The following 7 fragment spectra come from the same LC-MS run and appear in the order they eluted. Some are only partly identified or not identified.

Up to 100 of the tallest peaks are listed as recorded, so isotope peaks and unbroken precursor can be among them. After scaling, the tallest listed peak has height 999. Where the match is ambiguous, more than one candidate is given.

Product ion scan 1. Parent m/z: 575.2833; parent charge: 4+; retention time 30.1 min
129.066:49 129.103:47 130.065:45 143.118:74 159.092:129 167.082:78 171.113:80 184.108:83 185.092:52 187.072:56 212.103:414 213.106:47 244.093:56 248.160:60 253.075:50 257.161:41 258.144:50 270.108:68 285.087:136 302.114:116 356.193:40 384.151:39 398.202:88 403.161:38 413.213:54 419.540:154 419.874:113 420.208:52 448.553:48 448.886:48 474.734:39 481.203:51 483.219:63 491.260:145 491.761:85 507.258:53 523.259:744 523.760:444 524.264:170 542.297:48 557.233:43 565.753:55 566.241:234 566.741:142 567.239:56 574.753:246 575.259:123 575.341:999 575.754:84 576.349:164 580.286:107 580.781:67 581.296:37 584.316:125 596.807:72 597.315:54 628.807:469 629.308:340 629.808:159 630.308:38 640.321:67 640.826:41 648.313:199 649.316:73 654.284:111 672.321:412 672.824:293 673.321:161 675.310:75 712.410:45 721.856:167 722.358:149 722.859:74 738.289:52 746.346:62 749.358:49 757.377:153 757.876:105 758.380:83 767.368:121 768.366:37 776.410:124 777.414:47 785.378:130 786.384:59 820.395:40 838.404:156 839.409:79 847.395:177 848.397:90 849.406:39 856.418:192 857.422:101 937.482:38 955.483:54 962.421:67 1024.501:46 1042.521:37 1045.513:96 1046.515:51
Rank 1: AGEGSVGGGLAVSPNPGDKPM(ox)TQR, probability 99%
Assigned peaks: b2 129.066; internal GL-CO 143.118; internal SP-H2O 167.082; internal GL 171.113; internal PN-CO 184.108; internal SP 185.092; internal GE 187.072; internal PN 212.103; internal PN isotope 213.106; internal GEG 244.093; internal AVS 258.144; internal PGD 270.108; b5-H2O 384.151; internal VSPN 398.202; y11^3+ 419.540; y11^3+ isotope 419.874; y11^3+ 2nd isotope 420.208; y12^3+ 448.553; y12^3+ isotope 448.886; y8^2+ 474.734; internal PNPGD 481.203; b6-H2O 483.219; y9-CH4SO^2+ 491.260; y9-CH4SO^2+ isotope 491.761; y9^2+ 523.259; y9^2+ isotope 523.760; y9^2+ 2nd isotope 524.264; y10^2+ 580.286; y5-CH4SO 584.316; y11-CH4SO^2+ 596.807; y11^2+ 628.807; y11^2+ isotope 629.308; y11^2+ 2nd isotope 629.808; y11^2+ 3rd isotope 630.308; y12-CH4SO^2+ 640.321; y12-CH4SO^2+ isotope 640.826; y5 648.313; y5 isotope 649.316; b9-H2O 654.284; y12^2+ 672.321; y12^2+ isotope 672.824; y12^2+ 2nd isotope 673.321; y6-CH4SO 712.410; y13^2+ 721.856; y13^2+ isotope 722.358; y13^2+ 2nd isotope 722.859; y14^2+ 757.377; y14^2+ isotope 757.876; y14^2+ 2nd isotope 758.380; b10-H2O 767.368; b10-H2O isotope 768.366; y6 776.410; y6 isotope 777.414; b10 785.378; b10 isotope 786.384; b11-H2O 838.404; b11-H2O isotope 839.409; b11 856.418; b11 isotope 857.422; b12-H2O 937.482; b12 955.483; b13-H2O 1024.501; b13 1042.521; y9 1045.513; y9 isotope 1046.515

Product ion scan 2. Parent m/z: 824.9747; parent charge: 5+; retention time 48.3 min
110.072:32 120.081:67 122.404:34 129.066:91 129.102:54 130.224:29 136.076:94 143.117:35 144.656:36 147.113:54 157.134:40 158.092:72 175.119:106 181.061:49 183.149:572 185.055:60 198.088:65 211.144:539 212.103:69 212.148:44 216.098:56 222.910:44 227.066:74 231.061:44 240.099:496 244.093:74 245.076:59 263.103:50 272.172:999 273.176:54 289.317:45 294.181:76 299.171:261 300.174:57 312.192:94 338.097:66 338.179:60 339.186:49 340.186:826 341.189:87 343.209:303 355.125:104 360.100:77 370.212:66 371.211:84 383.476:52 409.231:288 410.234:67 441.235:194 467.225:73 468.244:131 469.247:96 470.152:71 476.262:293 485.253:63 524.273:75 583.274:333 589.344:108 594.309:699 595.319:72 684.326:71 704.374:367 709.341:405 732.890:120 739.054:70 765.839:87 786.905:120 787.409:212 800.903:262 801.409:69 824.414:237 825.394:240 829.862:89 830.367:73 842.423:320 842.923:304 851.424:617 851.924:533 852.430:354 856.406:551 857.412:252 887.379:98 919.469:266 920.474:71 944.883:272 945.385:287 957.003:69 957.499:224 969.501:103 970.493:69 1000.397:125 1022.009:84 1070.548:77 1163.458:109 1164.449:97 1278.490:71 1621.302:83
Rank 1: RYGVLDTNIENM(ox)ELTPLEQDDEDDDNTLFDANHPR, probability 90%
Assigned peaks: imm. H 110.072; imm. F 120.081; imm. Y 136.076; y1-NH3 158.092; y1 175.119; internal PL-CO 183.149; internal TN-H2O 198.088; internal PL 211.144; internal PL isotope 212.148; internal TN 216.098; internal DE-H2O 227.066; internal DD 231.061; internal EN 244.093; internal DE 245.076; internal FD 263.103; y2 272.172; y2 isotope 273.176; internal LTP-H2O 294.181; internal LTP 312.192; internal PLE 340.186; internal PLE isotope 341.189; y3 409.231; y3 isotope 410.234; internal ELTP 441.235; internal PLEQ 468.244; b4 476.262; y8^2+ 485.253; internal PLEQD 583.274; b5 589.344; y5 594.309; b6 704.374; y6 709.341; b7-H2O 787.409; y14^2+ 829.862; y14^2+ isotope 830.367; y7 856.406; y7 isotope 857.412; y15^2+ 887.379; b8 919.469; b8 isotope 920.474; y16^2+ 944.883; y16^2+ isotope 945.385; y8 969.501; y17-NH3^2+ 1000.397; y9 1070.548

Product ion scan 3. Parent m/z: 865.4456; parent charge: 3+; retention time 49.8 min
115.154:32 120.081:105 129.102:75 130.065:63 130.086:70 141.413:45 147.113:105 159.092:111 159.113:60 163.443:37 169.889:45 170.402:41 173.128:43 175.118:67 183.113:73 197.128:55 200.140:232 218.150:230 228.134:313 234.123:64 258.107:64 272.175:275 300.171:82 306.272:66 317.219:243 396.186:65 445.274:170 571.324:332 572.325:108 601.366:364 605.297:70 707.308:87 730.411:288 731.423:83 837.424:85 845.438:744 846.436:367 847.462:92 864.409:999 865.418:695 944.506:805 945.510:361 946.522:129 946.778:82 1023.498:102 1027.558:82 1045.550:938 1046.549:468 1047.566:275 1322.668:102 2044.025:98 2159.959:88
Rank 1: WIQEHLTDANLNLTVDEGVQVAK via the M+1 peak, probability 80% or WIQEHLTDAN(deam)LNLTVDEGVQVAK, probability 5% or WIQEHLTDANLN(deam)LTVDEGVQVAK, probability 5%
Assigned peaks under the best match: y1-H2O 129.102; y1-NH3 130.086; y1 147.113; imm. W 159.092; y3^2+ 159.113; y2-H2O 200.140; y2 218.150; internal NL 228.134; internal QE 258.107; a2 272.175; b2 300.171; y3 317.219; y4 445.274; y6 601.366; y7 730.411; y8 845.438; y8 isotope 846.436; y9 944.506; y9 isotope 945.510; b8 1023.498; y10 1045.550; y10 isotope 1046.549

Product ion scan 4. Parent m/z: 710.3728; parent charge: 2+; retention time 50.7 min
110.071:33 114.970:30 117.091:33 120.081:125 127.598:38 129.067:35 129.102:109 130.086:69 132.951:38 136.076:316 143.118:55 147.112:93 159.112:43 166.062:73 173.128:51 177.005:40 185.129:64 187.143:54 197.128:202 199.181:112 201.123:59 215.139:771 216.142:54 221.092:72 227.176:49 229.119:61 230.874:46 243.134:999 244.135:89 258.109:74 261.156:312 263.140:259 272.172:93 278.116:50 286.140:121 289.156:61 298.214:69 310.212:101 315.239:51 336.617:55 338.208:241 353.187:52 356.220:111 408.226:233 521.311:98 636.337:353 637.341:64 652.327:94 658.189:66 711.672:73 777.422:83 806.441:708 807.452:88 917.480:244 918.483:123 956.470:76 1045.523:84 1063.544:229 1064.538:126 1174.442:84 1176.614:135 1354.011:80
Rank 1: EIIEQGIDLFNK via the M+1 peak, probability 90%
Assigned peaks: imm. F 120.081; y1-H2O 129.102; y1-NH3 130.086; y1 147.112; internal II-CO 199.181; internal ID-CO 201.123; a2 215.139; a2 isotope 216.142; internal II 227.176; internal ID 229.119; b2 243.134; b2 isotope 244.135; internal EQ 258.109; y2 261.156; internal GID 286.140; b3-H2O 338.208; b3 356.220; y3 408.226; y4 521.311; y5 636.337; y5 isotope 637.341; b6-H2O 652.327; y7 806.441; y8-NH3 917.480; y8-NH3 isotope 918.483; y9-H2O 1045.523; y9 1063.544; y9 isotope 1064.538; y10 1176.614

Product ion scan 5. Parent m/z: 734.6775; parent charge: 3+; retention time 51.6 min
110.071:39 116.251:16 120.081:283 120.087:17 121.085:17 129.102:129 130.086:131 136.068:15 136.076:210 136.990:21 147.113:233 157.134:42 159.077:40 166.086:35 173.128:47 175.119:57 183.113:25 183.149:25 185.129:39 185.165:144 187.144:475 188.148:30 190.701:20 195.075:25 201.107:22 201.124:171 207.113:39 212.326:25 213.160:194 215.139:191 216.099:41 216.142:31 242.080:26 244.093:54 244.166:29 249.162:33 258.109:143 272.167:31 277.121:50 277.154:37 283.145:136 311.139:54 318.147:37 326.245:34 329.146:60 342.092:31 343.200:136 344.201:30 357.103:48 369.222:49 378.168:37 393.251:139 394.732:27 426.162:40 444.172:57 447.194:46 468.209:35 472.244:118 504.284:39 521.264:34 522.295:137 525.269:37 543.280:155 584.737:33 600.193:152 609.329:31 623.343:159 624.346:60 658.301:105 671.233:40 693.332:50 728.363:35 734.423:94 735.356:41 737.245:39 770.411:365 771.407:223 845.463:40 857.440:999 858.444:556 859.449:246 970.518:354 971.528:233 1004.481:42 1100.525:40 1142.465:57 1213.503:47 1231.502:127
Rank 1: TIQEADQDGDSAISFTEFVK via the M+1 peak, probability 90%
Assigned peaks: imm. F 120.081; imm. F isotope 121.085; y1-H2O 129.102; y1-NH3 130.086; y1 147.113; internal AI-CO 157.134; internal SA 159.077; internal IS-CO 173.128; internal IS-H2O 183.113; internal AI 185.129; a2 187.144; a2 isotope 188.148; internal IS 201.124; b2 215.139; internal DQ-CO 216.099; b2 isotope 216.142; internal DQ 244.093; internal QE 258.109; internal EF 277.121; internal QEA 329.146; b3 343.200; b3 isotope 344.201; internal FTE 378.168; y3 393.251; internal QEAD 444.172; b4 472.244; y4-H2O 504.284; y4 522.295; b5-H2O 525.269; b5 543.280; y5 623.343; y5 isotope 624.346; b6 658.301; y6 770.411; y7 857.440; y7 isotope 858.444; y7 2nd isotope 859.449; y8 970.518; y8 isotope 971.528; b11-H2O 1142.465; b12-H2O 1213.503; b12 1231.502

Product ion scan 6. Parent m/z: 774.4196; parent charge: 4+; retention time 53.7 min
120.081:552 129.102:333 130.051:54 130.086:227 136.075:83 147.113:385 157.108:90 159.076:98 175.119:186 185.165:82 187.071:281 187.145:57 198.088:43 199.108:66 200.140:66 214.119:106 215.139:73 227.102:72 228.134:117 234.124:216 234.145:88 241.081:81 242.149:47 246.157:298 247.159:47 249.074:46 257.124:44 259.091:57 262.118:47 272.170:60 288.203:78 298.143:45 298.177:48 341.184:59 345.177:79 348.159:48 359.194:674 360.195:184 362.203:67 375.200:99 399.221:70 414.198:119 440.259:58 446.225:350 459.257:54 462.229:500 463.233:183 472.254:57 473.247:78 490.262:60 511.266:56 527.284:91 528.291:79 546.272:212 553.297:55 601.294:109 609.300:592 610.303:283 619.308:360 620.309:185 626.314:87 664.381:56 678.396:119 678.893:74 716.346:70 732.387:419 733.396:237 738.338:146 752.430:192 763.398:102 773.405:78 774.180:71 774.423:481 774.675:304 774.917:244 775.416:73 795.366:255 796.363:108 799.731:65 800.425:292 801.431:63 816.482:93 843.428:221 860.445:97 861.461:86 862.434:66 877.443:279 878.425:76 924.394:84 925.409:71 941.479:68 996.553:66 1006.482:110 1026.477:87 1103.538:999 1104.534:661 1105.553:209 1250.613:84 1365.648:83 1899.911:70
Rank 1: RPYEKGRLIIEFKVNFPENGFLSPDK via the M+1 peak, probability 85% or other, probability 15%
Assigned peaks: imm. F 120.081; y1-H2O 129.102; y1-NH3 130.086; imm. Y 136.075; y1 147.113; internal LSP 298.177; y3-H2O 341.184; y6-NH3^2+ 345.177; y3 359.194; y3 isotope 360.195; y4 446.225; b4 546.272; b16^3+ 664.381; b11^2+ 678.396; b11^2+ isotope 678.893; y7 763.398; y8 877.443; y9 1006.482; y10 1103.538; y10 isotope 1104.534; y11 1250.613

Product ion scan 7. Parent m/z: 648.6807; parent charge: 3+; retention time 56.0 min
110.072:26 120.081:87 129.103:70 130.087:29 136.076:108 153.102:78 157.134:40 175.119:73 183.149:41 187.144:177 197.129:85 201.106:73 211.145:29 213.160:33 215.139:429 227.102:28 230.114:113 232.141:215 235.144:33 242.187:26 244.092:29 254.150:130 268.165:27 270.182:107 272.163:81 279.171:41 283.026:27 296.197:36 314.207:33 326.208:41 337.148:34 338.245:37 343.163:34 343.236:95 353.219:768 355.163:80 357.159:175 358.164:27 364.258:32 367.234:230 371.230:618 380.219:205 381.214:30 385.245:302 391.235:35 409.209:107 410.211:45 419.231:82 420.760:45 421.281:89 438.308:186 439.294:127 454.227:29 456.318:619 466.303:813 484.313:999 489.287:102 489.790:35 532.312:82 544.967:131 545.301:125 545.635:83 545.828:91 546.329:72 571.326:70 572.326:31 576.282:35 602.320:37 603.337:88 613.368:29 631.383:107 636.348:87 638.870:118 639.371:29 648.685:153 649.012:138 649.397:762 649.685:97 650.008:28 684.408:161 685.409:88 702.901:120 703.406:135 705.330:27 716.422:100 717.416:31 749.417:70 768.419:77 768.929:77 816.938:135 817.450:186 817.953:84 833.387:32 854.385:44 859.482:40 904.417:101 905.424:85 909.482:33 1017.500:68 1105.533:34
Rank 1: (pyro)-QSLPMQWLHRPLLEGR, probability 90%
Assigned peaks: imm. H 110.072; y1 175.119; y2 232.141; a4 381.214; b4 409.209; b4 isotope 410.211; y7^2+ 420.760; y8^2+ 489.287; y8^2+ isotope 489.790; y13^3+ 544.967; y13^3+ isotope 545.301; y13^3+ 2nd isotope 545.635; y9^2+ 545.828; y9^2+ isotope 546.329; y10^2+ 638.870; y10^2+ isotope 639.371; precursor^3+ 648.685; y6 684.408; y6 isotope 685.409; y11^2+ 702.901; y11^2+ isotope 703.406; y12^2+ 768.419; y13^2+ 816.938; b7 854.385

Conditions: Sample from Homo sapiens. Digestion was done with trypsin. Method used for fragmentation: HCD.